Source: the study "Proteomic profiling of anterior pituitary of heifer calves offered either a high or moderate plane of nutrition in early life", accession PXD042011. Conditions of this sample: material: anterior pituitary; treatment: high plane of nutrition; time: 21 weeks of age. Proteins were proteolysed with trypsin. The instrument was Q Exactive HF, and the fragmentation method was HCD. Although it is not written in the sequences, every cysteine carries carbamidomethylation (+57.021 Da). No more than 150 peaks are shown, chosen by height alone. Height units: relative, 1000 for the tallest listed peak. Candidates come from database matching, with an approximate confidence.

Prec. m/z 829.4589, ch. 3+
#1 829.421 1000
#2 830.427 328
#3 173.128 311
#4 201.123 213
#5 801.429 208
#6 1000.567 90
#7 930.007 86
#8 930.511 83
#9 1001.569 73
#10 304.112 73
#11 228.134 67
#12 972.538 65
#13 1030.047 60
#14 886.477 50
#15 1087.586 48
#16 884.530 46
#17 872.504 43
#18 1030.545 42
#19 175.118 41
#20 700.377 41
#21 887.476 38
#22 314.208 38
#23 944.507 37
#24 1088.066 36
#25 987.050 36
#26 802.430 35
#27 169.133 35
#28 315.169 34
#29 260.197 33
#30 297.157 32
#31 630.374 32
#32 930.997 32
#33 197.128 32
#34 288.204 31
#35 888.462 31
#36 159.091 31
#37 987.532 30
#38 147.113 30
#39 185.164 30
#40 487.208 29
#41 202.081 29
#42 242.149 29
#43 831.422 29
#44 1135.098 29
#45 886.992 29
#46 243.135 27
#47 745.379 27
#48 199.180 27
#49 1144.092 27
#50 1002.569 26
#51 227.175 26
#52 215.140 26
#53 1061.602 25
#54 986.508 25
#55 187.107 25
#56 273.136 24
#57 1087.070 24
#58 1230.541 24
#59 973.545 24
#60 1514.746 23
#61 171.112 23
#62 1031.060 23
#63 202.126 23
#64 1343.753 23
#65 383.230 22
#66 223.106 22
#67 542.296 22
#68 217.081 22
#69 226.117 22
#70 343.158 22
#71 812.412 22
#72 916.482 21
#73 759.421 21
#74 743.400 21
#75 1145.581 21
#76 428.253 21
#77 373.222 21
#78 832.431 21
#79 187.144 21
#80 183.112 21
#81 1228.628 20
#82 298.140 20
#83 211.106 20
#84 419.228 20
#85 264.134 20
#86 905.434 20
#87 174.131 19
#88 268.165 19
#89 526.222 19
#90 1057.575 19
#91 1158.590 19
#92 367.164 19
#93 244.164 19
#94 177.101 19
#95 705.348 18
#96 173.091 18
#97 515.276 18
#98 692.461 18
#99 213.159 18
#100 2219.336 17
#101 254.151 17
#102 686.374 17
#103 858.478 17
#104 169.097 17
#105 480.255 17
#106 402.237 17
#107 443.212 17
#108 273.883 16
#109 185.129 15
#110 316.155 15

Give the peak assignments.
147.11 (y1); 260.20 (y2); 630.37 (y5); 759.42 (y6); 872.50 (y7); 1343.75 (y11); 886.48 (y15 2+); 930.01 (y16 2+); 1030.05 (y18 2+); 1087.07 (y19 2+); 201.12 (b2); 314.21 (b3); 428.25 (b4); 515.28 (b5); 1135.10 (y20-NH3 2+); 183.11 (b2-H2O); 173.13 (a2); 174.13 (a2 isotope); 202.13 (b2 isotope); 930.51 (y16 2+ isotope); 1030.55 (y18 2+ isotope)

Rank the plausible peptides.
* SILNSLSGEELETLKLELEQLK (very strong, 99%)

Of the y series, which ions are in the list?
y1, y2, y5, y6, y7, y11, y15, y16, y18 and y19.